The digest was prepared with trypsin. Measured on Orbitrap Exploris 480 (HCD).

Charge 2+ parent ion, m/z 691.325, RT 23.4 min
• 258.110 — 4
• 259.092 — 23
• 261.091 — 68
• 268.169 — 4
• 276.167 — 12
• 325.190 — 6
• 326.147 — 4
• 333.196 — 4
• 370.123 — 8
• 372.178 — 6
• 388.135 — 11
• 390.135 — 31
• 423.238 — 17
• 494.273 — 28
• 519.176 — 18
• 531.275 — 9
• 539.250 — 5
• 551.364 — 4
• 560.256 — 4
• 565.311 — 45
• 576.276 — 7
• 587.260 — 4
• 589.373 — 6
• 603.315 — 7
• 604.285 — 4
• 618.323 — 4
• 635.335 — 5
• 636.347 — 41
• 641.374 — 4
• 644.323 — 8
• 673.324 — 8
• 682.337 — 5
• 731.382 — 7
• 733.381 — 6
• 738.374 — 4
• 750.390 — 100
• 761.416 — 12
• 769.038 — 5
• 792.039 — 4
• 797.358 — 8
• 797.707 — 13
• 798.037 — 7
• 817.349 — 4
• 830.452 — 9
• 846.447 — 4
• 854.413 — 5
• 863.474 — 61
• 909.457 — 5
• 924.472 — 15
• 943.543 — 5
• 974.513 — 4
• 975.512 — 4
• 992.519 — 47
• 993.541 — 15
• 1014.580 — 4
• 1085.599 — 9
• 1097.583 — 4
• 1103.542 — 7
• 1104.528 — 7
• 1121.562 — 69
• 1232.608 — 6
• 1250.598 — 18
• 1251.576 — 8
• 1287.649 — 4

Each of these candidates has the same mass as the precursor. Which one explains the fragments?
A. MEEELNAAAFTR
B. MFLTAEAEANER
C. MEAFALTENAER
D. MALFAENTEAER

A - MEEELNAAAFTR. The b and y ions that match come to 14 for A, 2 for B, 3 for C and 1 for D.

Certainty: near certain
Fragment annotation: 259.092 is internal EE, 261.091 is b2, 276.167 is y2, 370.123 is internal EEE-H2O, 372.178 is internal EEL, 388.135 is internal EEE, 390.135 is b3, 423.238 is y3, 494.273 is y4, 519.176 is b4, 565.311 is y5, 636.347 is y6, 750.390 is y7, 817.349 is b7, 846.447 is y8-NH3, 863.474 is y8, 974.513 is y9-H2O, 975.512 is y9-H2O M+1, 992.519 is y9, 1103.542 is y10-H2O, 1104.528 is y10-NH3, 1121.562 is y10, 1250.598 is y11